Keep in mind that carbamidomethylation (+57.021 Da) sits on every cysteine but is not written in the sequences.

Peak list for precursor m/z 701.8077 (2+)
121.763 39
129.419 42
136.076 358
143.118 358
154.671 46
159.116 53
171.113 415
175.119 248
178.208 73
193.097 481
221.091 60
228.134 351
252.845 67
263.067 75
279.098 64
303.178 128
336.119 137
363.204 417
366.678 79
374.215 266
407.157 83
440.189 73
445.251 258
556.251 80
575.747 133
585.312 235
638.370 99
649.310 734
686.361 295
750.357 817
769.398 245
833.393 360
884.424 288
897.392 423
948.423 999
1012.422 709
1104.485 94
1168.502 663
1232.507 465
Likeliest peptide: VAGYDM[+15.9949]TGM[+15.9949]AAQR
Confidence in the match: 0.99
Modifications: oxidation on M6 and oxidation on M9
Calculated mass: 1401.6017 Da
Explained intensity: 84%
Bond coverage: 10 of 12
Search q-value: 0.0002
Observed mass: 1401.601 Da
Order not fixed by the main ion series: V1-A2, G8-M9
Fragment ions: 948.423 -> y9-64, 750.357 -> y7, 649.310 -> y6, 1012.422 -> y9, 1168.502 -> y11-64, 193.097 -> internal GY-28, 1232.507 -> y11, 897.392 -> y8, 171.113 -> b2, 833.393 -> y8-64, 143.118 -> a2, 136.076 -> Y immonium, 228.134 -> b3, 686.361 -> y7-64, 374.215 -> y3, 445.251 -> y4, 175.119 -> y1, 585.312 -> y6-64, 336.119 -> internal GYD, 303.178 -> y2, 407.157 -> internal AGYD, 366.678 -> y7-18^2+, 263.067 -> internal DM[+15.9949], 279.098 -> internal YD, 221.091 -> internal GY

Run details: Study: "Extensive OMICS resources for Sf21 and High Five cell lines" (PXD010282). The study covers Spodoptera frugiperda and Trichoplusia ni. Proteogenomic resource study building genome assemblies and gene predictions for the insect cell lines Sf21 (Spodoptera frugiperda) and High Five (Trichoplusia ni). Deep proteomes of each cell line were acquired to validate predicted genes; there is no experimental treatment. Enzymatic digestion was performed using trypsin. Fragments with a clear isotope pattern were recalculated as singly charged ions.